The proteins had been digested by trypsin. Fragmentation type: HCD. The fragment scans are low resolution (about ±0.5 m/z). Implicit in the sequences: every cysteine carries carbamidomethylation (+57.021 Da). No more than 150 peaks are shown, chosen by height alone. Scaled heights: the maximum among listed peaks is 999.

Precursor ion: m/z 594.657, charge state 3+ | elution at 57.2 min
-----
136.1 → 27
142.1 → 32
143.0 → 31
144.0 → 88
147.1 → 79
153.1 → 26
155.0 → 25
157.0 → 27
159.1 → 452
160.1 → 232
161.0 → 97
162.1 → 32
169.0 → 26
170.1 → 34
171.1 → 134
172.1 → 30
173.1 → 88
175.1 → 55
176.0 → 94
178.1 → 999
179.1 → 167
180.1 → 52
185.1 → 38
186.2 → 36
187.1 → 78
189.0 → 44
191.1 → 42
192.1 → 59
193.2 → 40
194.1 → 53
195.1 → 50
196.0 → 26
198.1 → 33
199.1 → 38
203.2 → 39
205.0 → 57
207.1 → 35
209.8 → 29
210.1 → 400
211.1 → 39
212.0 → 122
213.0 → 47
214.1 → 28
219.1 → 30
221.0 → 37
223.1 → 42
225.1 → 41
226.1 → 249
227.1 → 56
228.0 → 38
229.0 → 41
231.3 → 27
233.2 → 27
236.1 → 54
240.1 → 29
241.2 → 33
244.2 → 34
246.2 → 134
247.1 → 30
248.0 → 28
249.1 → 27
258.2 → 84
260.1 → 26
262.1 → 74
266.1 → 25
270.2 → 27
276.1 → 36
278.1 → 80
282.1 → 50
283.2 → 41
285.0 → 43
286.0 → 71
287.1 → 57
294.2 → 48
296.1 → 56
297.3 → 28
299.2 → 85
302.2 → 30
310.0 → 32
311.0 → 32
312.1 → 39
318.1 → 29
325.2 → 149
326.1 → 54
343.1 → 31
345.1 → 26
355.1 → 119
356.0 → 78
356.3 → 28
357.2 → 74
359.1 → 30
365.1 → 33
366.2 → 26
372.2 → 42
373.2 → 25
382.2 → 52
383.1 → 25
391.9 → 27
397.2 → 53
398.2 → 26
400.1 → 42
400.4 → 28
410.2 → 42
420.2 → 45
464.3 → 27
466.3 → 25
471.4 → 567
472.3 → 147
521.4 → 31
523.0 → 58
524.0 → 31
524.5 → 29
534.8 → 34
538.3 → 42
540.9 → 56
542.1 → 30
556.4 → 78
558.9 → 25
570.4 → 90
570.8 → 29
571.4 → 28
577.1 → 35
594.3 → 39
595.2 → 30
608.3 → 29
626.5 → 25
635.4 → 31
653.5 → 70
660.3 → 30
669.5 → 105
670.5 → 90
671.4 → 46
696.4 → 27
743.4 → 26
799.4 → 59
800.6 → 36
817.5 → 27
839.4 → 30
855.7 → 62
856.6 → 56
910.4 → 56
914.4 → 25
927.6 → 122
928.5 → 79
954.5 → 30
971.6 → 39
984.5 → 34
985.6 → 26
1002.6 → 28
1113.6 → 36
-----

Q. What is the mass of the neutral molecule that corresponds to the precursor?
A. 1780.949 Da, where the mass equals 3 times (m/z − 1.00728).

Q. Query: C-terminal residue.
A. Lysine, K.

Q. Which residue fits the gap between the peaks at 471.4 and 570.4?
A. Gap of 99.0 observed, consistent with residue mass 99.1 for valine (V).

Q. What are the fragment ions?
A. 246.2 = y2 +VK | 471.4 = y4 +PQ | 570.4 = y5 +V | 669.5 = y6 +V | 299.2 = b3 +KGI | 556.4 = b5 +EQ | 799.4 = b7 +NE | 927.6 = b8 +Q | 1113.6 = b9 +W | 159.1 = W immonium | 472.3 = y4 isotope | 800.6 = b7 isotope | 928.5 = b8 isotope

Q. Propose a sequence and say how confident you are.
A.
- KGIEQNEQWVVPQVK, secure, 99%

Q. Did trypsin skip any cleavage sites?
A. Count: 1. Location: after K1.

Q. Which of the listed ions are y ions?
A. y2, y4, y5 and y6.